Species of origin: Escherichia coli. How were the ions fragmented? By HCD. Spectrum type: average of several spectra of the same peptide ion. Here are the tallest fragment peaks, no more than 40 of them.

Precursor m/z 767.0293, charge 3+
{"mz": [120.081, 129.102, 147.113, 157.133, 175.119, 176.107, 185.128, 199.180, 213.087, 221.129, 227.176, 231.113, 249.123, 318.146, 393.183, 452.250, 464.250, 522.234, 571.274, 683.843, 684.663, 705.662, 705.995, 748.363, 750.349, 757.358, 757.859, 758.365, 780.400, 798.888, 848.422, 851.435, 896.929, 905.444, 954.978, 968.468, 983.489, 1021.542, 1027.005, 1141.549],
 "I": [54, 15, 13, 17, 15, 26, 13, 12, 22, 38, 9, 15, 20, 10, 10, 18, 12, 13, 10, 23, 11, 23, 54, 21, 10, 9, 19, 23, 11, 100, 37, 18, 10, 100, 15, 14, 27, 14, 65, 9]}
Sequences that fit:
1. IAPDLQM(+15.99)PFEPSHEN(+0.98)MANLK	speculative, 35%
2. IAPDLQM(+15.99)PFEPSHENMAN(+0.98)LK	speculative, 25%
3. anything else	tentative, 40%
These differ only in where the modification sits.
Ion assignments for the leading candidate: Imm-F at 120.081, y1-H2O at 129.102, y1 at 147.113, a2 at 157.133, b2 at 185.128, y10^2+ at 571.274, y18^3+ at 705.662, y18^3+ isotope at 705.995, y13^2+ at 757.859, y13^2+ isotope at 758.365, y10 at 1141.549